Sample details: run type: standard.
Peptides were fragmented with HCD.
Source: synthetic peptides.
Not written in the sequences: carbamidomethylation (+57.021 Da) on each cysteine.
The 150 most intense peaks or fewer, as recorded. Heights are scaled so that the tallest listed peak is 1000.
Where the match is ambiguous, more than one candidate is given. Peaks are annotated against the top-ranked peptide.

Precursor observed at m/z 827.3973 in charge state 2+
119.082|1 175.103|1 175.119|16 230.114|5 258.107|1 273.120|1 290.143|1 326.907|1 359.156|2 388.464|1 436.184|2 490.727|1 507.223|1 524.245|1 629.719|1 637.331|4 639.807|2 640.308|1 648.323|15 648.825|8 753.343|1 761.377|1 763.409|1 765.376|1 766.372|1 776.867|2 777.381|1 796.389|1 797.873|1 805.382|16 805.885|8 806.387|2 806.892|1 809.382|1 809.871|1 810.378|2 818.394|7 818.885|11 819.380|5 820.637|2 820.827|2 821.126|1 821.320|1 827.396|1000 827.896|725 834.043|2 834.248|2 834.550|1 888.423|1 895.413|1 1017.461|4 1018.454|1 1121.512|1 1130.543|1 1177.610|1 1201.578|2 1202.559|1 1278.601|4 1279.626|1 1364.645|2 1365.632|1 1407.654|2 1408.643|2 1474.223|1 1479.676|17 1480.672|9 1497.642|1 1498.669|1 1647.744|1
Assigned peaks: 827.396 is prec++, 827.896 is prec++ M+1, 1479.676 is b12+, 175.119 is y1+, 648.323 is y10++, 818.885 is prec-NH3++, 1480.672 is b12+ M+1, 648.825 is y10++ M+1, 818.394 is prec-H2O++, 230.114 is b2+, 819.380 is prec-NH3++ M+1, 637.331 is y5+, 1017.461 is b8+, 1278.601 is y10-NH3+, 639.807 is y10-NH3++, 1407.654 is y11-NH3+, 359.156 is b3+, 1201.578 is b10+, 1364.645 is b11+, 436.184 is y3-NH3+, 776.867 is y12++, 766.372 is y6+, 273.120 is y2-NH3+, 888.423 is b7+, 895.413 is y7+, 1130.543 is b9+, 524.245 is y4+, 640.308 is y10-NH3++ M+1, 290.143 is y2+, 507.223 is y4-NH3+, 258.107 is int. QE
Peptide matches:
* TQEPFREELAYDR (high, 99%)
Modified residues: none; Elemental formula: C72H108N20O25; Precursor error: +0.4 ppm; Share of listed intensity explained: 97%; Bonds covered: 10 of 12; Measured neutral mass: 1652.780 Da; Residues whose order the peaks leave open: P4-R6